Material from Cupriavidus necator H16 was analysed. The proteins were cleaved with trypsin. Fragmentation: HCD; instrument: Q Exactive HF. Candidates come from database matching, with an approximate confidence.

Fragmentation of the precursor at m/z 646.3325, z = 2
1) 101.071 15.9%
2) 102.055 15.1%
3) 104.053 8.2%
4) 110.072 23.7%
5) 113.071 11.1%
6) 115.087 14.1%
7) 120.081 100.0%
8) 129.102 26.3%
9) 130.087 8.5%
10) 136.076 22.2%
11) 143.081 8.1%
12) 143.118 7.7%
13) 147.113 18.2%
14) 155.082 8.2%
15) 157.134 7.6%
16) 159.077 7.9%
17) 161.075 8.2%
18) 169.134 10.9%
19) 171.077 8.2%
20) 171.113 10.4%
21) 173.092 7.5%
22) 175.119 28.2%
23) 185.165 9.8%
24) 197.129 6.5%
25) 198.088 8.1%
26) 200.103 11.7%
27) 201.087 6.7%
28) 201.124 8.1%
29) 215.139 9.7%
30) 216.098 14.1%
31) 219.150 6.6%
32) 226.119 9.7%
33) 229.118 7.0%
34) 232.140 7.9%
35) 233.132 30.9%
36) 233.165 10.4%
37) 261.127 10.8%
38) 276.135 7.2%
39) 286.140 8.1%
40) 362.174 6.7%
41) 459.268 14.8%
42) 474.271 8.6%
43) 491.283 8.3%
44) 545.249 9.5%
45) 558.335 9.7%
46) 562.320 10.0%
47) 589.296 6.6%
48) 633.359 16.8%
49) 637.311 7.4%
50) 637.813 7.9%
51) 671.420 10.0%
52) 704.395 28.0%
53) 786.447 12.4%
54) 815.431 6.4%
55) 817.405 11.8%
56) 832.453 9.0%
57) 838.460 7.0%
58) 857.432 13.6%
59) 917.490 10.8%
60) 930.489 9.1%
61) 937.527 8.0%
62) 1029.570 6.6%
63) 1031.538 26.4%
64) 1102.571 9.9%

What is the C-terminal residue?
R (arginine).

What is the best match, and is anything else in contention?
M(ox)ITLEVDLGER, secure, 99%

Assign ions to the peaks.
175.119  y1
474.271  y4
589.296  y5
817.405  y7
930.489  y8
1031.538  y9
261.127  b2
362.174  b3
197.129  b2-64
233.132  a2
637.813  p-17(2+)
102.055  imm. E
104.053  imm. M
Probably co-isolated: GMGGAMDLVAGVGR/2 at m/z 645.82, with y2 232.140, y5 459.268, y6 558.335, y7 671.420, y8 786.447, y9 917.490, y12 1102.571